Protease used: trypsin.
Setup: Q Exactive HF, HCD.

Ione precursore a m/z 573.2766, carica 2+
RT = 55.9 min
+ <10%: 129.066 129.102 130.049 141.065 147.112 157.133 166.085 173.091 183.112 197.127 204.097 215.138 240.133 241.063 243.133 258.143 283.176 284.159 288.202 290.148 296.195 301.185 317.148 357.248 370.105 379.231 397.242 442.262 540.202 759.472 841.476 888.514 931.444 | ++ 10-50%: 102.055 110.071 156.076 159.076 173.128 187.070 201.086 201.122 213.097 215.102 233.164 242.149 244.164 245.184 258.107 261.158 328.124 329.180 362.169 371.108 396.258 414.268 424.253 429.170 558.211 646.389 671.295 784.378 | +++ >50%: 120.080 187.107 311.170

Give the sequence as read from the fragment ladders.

The 2+ precursor ion, m/z 573.2766, has neutral mass 1144.539 Da.

We read the y series from the C-terminus, starting from water plus a proton (19.018):
y1 156.076: +137.058 = H
y2 213.097: +57.021 = G
y3 328.124: +115.027 = D
y4 429.170: +101.046 = T
y5 558.211: +129.041 = E
y6 671.295: +113.084 = L/I
y7 784.378: +113.083 = L/I
y8 931.444: +147.066 = F
Gap from the last y ion to MH+: 214.10 = tentatively D + V, order unknown

Reading the b ions from the N-terminus, with a proton (1.007) as the start:
b2 215.102: +214.095 = tentatively D + V, order unknown
b3 362.169: +147.067 = F

These steps get as far as [214.095]FLLETDGH, leaving the gaps open. I and L are not distinguished.

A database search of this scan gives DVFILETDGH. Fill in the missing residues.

The gap of 214.095 is DV, calculated 214.095.
Whole peptide: calculated 1144.540 Da, measured 1144.539.

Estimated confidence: confident
Interpreted peaks: 102.055 immonium E, 110.071 immonium H, 120.080 immonium F, 156.076 y(1), 187.107 a(2), 213.097 y(2), 215.102 b(2), 328.124 y(3), 362.169 b(3), 429.170 y(4), 540.202 y(5)-18, 558.211 y(5), 671.295 y(6), 784.378 y(7), 931.444 y(8)